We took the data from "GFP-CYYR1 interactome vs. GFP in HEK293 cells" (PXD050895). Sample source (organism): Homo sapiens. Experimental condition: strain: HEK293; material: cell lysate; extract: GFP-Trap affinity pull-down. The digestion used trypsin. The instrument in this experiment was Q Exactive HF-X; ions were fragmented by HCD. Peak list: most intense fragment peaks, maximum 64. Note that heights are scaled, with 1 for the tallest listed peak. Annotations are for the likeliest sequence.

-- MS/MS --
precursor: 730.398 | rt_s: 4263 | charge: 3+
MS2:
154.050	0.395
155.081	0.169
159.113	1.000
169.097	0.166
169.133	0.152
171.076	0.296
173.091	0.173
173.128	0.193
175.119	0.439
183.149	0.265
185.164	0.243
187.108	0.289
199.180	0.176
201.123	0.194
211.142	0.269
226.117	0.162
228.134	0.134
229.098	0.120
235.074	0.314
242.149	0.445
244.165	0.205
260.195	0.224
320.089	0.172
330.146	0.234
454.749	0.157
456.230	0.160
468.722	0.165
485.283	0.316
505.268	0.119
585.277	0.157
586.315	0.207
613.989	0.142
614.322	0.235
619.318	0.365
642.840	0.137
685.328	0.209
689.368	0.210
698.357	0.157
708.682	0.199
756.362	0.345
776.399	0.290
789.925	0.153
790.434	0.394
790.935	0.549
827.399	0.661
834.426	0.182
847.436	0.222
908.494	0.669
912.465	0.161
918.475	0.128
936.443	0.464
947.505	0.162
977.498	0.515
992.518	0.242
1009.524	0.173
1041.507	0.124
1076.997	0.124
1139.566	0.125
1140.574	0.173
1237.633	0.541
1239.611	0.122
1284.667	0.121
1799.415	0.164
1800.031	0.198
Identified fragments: 175.119 (y1), 242.149 (b2), 330.146 (internal PMT), 454.749 (y8²⁺), 456.230 (y4), 505.268 (y9²⁺), 585.277 (y5), 619.318 (y11²⁺), 698.357 (y6), 908.494 (y8), 992.518 (y9-NH3), 1009.524 (y9), 1140.574 (y10), 1237.633 (y11)
Plausible peptides:
#1 IQQALTSPLPMTPILEGSHR, good, 90%
Formula: C96H161N27O29S
Monoisotopic mass: 2188.1674 Da
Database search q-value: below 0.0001
Protein: Phosphatase and actin regulator 4 (PHACTR4, Q8IZ21)
Protein's organism: Homo sapiens
Measured neutral mass: 2188.172 Da